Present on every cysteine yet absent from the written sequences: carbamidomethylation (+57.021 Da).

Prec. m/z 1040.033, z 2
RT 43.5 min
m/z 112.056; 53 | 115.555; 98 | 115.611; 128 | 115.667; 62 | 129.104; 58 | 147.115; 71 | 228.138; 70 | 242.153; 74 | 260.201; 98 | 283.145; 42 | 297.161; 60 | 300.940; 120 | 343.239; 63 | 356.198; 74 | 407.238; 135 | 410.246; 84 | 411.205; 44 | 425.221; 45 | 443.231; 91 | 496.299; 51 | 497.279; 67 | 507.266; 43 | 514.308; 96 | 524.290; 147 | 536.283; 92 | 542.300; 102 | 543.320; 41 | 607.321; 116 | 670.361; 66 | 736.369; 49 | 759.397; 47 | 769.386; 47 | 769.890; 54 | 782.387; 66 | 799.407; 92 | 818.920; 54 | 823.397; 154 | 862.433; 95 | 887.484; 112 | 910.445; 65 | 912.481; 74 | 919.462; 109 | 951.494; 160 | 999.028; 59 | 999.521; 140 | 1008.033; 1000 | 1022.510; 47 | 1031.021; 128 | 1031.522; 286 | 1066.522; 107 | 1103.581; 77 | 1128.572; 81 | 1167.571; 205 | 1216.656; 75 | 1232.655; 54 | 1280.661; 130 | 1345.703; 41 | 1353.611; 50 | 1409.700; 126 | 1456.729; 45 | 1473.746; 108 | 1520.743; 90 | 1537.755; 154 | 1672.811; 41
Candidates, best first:
1) AGINSVQELTDKSEAEM[Oxidation]IK (confidence 0.99)
PTMs: oxidation on M17 | Elemental formula: C86H147N23O34S | Calculated monoisotopic mass: 2078.0202 Da | Bond coverage: 16 of 18 | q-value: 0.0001 | Neutral mass: 2078.051 Da | Order not fixed by the main ion series: A1-I3
Identified fragments: 129.10 (y1-18) | 147.12 (y1) | 228.14 (int. IN) | 242.15 (b3) | 260.20 (y2) | 343.24 (y3-64) | 356.20 (b4) | 407.24 (y3) | 425.22 (b5-18) | 443.23 (b5) | 514.31 (a6) | 524.29 (b6-18) | 536.28 (y4) | 542.30 (b6) | 543.32 (y5-64) | 607.32 (y5) | 670.36 (b7) | 736.37 (y6) | 759.40 (y7-64) | 769.39 (y13(2+)) | 769.89 (y13(2+) 13C) | 799.41 (b8) | 818.92 (y14(2+)) | 823.40 (y7) | 862.43 (y15(2+)) | 910.45 (b17(2+)) | 919.46 (y16(2+)) | 951.49 (y8) | 1008.03 (p-64(2+)) | 1031.02 (p-18(2+)) | 1031.52 (p-17(2+)) | 1066.52 (y9) | 1103.58 (y10-64) | 1128.57 (b11) | 1167.57 (y10) | 1216.66 (y11-64) | 1280.66 (y11) | 1345.70 (y12-64) | 1409.70 (y12) | 1520.74 (y13-17) | 1537.76 (y13) | 1672.81 (b16)

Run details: Sample details: material: bacterial cells; medium: meat simulation medium; time: exponential growth phase. Digest: trypsin. The spectra come from Q Exactive HF-X, and fragmentation was by HCD.